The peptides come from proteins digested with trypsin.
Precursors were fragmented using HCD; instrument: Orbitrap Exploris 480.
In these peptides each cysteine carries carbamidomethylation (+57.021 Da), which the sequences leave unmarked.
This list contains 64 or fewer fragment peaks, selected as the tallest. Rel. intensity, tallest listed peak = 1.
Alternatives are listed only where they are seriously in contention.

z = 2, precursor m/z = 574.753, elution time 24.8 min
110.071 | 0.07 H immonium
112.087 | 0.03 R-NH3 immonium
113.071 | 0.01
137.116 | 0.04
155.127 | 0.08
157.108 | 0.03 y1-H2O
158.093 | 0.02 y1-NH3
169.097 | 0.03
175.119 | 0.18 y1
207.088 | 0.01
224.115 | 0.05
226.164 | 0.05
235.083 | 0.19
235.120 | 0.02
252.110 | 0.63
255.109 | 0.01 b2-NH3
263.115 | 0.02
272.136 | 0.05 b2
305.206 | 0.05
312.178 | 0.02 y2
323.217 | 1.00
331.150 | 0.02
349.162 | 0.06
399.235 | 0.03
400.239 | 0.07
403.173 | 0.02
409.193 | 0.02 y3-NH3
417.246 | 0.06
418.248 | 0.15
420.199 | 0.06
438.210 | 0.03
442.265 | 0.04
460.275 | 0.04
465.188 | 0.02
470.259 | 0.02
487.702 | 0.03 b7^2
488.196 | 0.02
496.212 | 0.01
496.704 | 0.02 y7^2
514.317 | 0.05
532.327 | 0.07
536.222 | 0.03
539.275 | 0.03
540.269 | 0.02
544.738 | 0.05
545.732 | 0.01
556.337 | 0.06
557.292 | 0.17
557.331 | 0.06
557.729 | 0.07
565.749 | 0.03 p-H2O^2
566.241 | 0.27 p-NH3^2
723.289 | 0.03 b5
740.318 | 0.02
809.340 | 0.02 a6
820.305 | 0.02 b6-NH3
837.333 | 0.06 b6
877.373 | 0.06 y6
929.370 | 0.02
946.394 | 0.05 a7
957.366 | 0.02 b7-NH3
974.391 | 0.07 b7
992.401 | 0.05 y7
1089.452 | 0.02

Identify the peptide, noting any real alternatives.
RDCYQNHR - very high

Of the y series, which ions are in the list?
y1, y2, y6 and y7.